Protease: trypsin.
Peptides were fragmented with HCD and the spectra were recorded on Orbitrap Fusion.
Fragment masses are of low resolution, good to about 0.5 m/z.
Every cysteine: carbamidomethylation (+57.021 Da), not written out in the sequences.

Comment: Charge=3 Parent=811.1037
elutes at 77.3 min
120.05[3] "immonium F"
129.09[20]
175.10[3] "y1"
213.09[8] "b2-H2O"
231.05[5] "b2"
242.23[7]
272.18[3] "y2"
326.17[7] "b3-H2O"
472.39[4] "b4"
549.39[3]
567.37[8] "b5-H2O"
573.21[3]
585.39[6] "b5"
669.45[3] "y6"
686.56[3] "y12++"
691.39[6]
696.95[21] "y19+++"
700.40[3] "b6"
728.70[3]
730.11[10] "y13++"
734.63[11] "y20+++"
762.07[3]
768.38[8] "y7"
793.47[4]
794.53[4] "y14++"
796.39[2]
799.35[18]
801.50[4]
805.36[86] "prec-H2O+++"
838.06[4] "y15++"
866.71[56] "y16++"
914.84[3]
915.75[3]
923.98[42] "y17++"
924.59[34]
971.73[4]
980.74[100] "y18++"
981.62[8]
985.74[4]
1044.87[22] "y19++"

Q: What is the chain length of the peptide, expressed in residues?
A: Its length is 22 residues.

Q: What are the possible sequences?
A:
1) ETLKLDGSESFTIQNVAGLRPR (very high, 99%)